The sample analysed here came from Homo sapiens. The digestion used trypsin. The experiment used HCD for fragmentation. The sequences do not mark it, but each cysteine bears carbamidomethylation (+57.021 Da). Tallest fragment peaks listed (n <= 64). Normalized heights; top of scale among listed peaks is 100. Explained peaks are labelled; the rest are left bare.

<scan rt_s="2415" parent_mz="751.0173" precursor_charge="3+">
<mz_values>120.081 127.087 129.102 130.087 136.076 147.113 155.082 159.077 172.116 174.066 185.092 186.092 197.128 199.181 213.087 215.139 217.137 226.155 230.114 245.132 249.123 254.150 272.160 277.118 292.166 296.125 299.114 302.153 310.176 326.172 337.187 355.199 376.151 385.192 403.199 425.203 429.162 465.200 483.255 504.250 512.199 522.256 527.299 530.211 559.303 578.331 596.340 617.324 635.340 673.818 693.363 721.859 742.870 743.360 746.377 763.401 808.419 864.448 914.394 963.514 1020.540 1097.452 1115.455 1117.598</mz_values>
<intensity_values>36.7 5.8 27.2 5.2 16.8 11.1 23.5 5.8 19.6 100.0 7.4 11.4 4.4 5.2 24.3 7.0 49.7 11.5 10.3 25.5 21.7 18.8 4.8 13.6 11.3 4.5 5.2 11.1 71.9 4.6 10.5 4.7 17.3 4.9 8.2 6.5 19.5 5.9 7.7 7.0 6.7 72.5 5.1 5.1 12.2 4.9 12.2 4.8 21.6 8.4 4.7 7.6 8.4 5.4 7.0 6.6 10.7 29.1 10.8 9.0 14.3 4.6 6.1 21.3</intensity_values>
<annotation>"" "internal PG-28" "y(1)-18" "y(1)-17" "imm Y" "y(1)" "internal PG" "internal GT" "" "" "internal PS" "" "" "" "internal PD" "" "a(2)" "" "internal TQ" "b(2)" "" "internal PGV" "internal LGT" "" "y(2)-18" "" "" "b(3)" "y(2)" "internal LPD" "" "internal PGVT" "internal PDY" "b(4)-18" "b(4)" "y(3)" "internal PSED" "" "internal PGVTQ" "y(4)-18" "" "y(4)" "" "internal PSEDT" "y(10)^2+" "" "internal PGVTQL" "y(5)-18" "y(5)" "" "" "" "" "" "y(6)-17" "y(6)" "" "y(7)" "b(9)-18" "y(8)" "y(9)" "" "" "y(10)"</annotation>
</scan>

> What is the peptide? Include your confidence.
MLGTPSEDTW[Oxidation]PGVTQLPDYK
Match probability: 90%

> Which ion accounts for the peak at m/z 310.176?
The signal at m/z 310.176 is annotated y(2): the last 2 residues (YK), charge 1+.